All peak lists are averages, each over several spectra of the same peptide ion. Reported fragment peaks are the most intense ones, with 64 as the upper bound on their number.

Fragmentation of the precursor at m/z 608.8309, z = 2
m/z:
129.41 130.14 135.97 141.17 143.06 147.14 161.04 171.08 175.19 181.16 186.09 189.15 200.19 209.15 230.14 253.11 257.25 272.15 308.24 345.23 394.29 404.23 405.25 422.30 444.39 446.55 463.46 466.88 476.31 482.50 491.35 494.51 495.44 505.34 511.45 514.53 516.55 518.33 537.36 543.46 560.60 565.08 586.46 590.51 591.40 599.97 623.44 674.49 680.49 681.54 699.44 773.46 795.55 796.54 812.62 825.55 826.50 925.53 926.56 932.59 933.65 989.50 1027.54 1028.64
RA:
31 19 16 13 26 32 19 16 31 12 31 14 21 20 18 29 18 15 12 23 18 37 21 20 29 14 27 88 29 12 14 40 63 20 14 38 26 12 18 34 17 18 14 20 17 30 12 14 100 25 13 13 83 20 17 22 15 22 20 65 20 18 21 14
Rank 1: GGAVHDHVVGLR
Confidence in the match: secure
Modified residues: none | Elemental formula: C52H85N19O15 | Calculated monoisotopic mass: 1215.6473 Da | Explained intensity: 46% | Bond coverage: 8 of 11
Fragment matches: 175.19 y1, 186.09 b3, 257.25 a4, 345.23 y3, 394.29 a5, 404.23 b5-18, 422.30 b5, 444.39 y4, 466.88 y8^2, 516.55 y9^2, 537.36 b6, 543.46 y5, 599.97 prec-18^2, 674.49 b7, 680.49 y6, 681.54 y6 iso1, 773.46 b8, 795.55 y7, 796.54 y7 iso1, 932.59 y8, 933.65 y8 iso1

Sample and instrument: Sample organism: Zea mays. Fragmentation technique: HCD. Fragments were measured at unit resolution, so match them within 0.5 m/z.